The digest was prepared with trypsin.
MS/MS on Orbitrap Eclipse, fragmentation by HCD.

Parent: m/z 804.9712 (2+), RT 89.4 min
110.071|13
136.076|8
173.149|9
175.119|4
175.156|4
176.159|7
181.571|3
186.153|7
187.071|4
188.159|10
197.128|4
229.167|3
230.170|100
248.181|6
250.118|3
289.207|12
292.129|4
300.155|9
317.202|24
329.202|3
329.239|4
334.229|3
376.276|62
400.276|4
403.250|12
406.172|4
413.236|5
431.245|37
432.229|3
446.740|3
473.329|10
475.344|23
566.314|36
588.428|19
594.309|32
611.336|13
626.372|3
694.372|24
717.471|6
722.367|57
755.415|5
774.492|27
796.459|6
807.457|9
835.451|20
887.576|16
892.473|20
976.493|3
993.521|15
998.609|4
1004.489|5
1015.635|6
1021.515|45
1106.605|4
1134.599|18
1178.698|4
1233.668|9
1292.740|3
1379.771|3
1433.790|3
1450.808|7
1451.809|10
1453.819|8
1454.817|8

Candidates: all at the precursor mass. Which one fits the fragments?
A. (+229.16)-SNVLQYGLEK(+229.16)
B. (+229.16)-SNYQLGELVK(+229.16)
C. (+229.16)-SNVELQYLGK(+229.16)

Option B, (+229.16)-SNYQLGELVK(+229.16).

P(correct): 99%
Peak annotations:
imm(Y) 136.076
int GE 187.071
cleaved tag 230.170
a1 289.207
int YQ 292.129
int LGE 300.155
b1 317.202
y1 376.276
a2 403.250
int NYQ 406.172
b2-H2O 413.236
b2 431.245
y2 475.344
a3 566.314
y3 588.428
b3 594.309
a4 694.372
y4 717.471
b4 722.367
y5 774.492
precursor-NH3++ 796.459
a5 807.457
b5 835.451
y6 887.576
b6 892.473
a7 993.521
y7-NH3 998.609
b7-NH3 1004.489
y7 1015.635
b7 1021.515
a8 1106.605
b8 1134.599
y8 1178.698
b9 1233.668
y9 1292.740